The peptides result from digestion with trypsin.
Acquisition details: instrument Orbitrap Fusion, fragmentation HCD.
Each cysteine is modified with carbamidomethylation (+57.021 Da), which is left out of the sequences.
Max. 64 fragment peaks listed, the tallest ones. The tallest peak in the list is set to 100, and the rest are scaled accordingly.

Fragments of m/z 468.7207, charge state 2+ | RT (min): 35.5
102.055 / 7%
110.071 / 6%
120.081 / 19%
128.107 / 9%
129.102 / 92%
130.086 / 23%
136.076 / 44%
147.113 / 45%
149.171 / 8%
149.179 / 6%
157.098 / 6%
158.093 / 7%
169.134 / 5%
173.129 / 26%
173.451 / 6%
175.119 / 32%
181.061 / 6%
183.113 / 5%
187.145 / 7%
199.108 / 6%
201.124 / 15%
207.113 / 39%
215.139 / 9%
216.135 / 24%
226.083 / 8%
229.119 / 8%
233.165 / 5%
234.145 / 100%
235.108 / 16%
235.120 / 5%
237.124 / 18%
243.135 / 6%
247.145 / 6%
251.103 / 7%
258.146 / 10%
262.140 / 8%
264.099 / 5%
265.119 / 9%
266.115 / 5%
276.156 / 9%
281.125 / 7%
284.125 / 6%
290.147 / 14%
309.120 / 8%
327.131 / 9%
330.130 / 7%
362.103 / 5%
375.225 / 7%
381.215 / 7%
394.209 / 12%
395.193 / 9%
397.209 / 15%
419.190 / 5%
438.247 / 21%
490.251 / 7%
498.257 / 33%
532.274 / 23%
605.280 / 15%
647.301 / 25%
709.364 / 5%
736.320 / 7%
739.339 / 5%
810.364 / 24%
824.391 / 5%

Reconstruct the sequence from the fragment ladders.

Precursor m/z 468.7207 at 2+ works out to 935.427 Da neutral mass.

With water plus a proton (19.018) as the starting point, the y ladder from the C-terminus reads:
y1 147.113: +128.095 = K
y2 276.156: +129.043 = E
y3 375.225: +99.069 = V
y4 490.251: +115.026 = D
y5 605.280: +115.029 = tentatively D
y6 736.320: +131.040 = M
Final y -> MH+: 200.11 = tentatively L/I + S, or T + V, order unknown

Sequence with mass gaps: <200.11>M<115.029>DVEK.

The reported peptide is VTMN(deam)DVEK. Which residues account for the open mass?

- VT: calculated 200.116, observed 200.11
- N(deam): calculated 115.027, observed 115.029
The peptide's calculated mass is 935.427 Da.

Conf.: 99%
Labelled peaks: immonium E (102.055), y1-H2O (129.102), y1-NH3 (130.086), y1 (147.113), a2 (173.129), b2-H2O (183.113), b2 (201.124), y2-H2O (258.146), y2 (276.156), y3 (375.225), y7²⁺ (419.190), y4 (490.251), y5 (605.280), y6 (736.320)